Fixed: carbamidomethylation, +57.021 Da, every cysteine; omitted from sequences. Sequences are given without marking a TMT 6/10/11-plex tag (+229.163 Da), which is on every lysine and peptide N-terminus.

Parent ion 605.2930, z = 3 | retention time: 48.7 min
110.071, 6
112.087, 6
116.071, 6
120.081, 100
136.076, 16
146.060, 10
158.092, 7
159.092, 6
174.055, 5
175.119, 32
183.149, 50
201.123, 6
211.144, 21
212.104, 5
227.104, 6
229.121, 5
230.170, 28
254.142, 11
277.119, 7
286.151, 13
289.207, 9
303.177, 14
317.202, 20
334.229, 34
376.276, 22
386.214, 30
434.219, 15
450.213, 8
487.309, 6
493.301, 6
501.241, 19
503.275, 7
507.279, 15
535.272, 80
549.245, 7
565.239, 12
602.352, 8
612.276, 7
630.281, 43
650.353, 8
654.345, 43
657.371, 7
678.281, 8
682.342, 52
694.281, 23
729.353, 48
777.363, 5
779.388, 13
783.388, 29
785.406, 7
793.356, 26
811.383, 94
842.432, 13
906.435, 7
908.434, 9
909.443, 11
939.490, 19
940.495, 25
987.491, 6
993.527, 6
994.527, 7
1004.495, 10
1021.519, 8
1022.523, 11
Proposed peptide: SW[Dioxidation]FEPLVEDM[Oxidation]QR
Probability: 0.90
Intensity explained: 77% | Bond coverage: 11 of 11 | Species: Homo sapiens | Measured neutral mass: 1812.857 Da | Order taken from the database: none
Explained peaks:
112.087  imm(R-NH3)
120.081  imm(F)
158.092  y1-NH3
159.092  imm(W)
175.119  y1
183.149  internal PL-CO
211.144  internal PL
227.104  internal EP
230.170  tag ion
277.119  internal FE
286.151  y2-NH3
289.207  a1
303.177  y2
317.202  b1
386.214  y3-CH4SO
450.213  y3
501.241  y4-CH4SO
507.279  a2
535.272  b2
565.239  y4
630.281  y5-CH4SO
654.345  a3
682.342  b3
694.281  y5
729.353  y6-CH4SO
783.388  a4
793.356  y6
811.383  b4
842.432  y7-CH4SO
906.435  y7
908.434  b5
909.443  b5 isotope
939.490  y8-CH4SO
993.527  a6
994.527  a6 isotope
1021.519  b6

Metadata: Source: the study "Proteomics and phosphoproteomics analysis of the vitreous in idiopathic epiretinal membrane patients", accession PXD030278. The sample was sourced from Homo sapiens. The study characterizes the vitreous proteome and phosphoproteome of patients with idiopathic epiretinal membrane, compared with patients with idiopathic macular hole as controls, to find fibrosis-related biomarkers and therapeutic targets. Samples were TMT-labelled and pooled, with parallel reaction monitoring used for verification. Experimental condition: material: vitreous humor. The enzyme used for digestion was trypsin. Acquisition details: instrument Orbitrap Exploris 480, fragmentation HCD.